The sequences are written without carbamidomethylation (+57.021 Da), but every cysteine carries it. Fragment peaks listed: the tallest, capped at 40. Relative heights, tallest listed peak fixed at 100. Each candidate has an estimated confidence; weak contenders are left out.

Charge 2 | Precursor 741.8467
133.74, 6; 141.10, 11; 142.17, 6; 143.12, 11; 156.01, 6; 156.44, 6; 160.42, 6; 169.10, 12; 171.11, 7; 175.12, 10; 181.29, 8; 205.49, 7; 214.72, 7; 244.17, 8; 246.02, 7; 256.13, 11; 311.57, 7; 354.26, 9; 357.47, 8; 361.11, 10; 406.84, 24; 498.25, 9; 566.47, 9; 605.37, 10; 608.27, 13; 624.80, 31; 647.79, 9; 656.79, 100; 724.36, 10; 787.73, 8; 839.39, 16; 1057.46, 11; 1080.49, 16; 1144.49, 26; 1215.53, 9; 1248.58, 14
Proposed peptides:
1) GIPASAM(ox)DEYKER (99%)
Modifications: oxidation on M7 | Monoisotopic mass: 1481.6820 Da | Error: -2.2 ppm | Protein match: Nitroreductase (Fjoh_4487, A5FBD8) | Species: Flavobacterium johnsoniae | Neutral mass: 1481.679 Da | Stretches of unproven order: G1-I2, A6-M7, E9-E12
What each peak is:
656.79  y11 2+
624.80  y11-CH4SO 2+
1144.49  y9
839.39  y6
1080.49  y9-CH4SO
1248.58  y11-CH4SO
608.27  y10 2+
169.10  internal PA
143.12  a2
1057.46  y8
256.13  internal PAS
141.10  internal PA-CO
724.36  y5
175.12  y1
647.79  y11-H2O 2+
1215.53  y10
171.11  b2

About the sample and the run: The sample was obtained from Flavobacterium johnsoniae UW101. Experimental condition: strain: UW101; extract: SDS-PAGE gel bands, trypsin digest. The proteins were cleaved with trypsin. Source instrument: Orbitrap Fusion Lumos.